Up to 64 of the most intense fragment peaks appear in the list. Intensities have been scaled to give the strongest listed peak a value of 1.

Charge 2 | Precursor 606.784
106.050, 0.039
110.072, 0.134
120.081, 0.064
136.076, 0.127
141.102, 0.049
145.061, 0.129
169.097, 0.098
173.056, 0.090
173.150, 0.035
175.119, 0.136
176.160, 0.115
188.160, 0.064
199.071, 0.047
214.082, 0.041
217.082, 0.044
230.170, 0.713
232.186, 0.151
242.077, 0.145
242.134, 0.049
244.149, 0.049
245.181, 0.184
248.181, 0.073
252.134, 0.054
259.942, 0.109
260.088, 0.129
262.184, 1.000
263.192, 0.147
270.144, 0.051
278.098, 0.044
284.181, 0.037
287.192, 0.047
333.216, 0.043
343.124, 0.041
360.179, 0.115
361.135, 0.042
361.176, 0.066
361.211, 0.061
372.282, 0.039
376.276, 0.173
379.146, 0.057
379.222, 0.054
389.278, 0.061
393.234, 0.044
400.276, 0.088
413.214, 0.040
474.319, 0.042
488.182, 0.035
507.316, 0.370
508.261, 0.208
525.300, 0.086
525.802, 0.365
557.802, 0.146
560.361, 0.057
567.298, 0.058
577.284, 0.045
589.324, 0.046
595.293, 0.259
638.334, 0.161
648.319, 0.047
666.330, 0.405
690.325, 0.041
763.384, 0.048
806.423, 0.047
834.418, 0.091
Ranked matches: {"[+229.1629]-YDSAPATDGS": "99%"}
Modified residues: a TMT 6/10/11-plex tag on the N-terminus; Protein match: Streptavidin (P22629); Location: 84-93; Organism: Streptomyces avidinii; Measured neutral mass: 1211.553 Da
Ions assigned:
y1 106.050
y3 278.098
y4 379.146
b1 393.234
b2 508.261
b3 595.293
b4 666.330
b5 763.384
b6 834.418
y2-H2O 145.061
y3-H2O 260.088
y4-H2O 361.135
b3-H2O 577.284
b4-H2O 648.319
a3 567.298
a4 638.334
a6 806.423
PAT-H2O internal 252.134
PAT internal 270.144
imm(Y) 136.076
cleaved tag 230.170

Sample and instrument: This sample is of Mus musculus origin. Affinity purification of biotin-tagged PI3K p110δ from primary mouse CD4+ T cells, compared with control purifications from BirA-only mice, identifies the p110δ interactome. Purifications from unstimulated and TCR-stimulated cells were compared, and the interactome of naïve CD4+ T cells was compared with that of IL-2-expanded T cell blasts. Three independent experiments were TMT10plex-labelled and pooled. Conditions of this sample: material: CD4+ T cell blasts; extract: streptavidin affinity purification; mixed: p110δ-AviTag vs control pull-down, unstimulated vs TCR-stimulated. Protein digestion was performed with trypsin. Which instrument and fragmentation? Q Exactive Plus and HCD.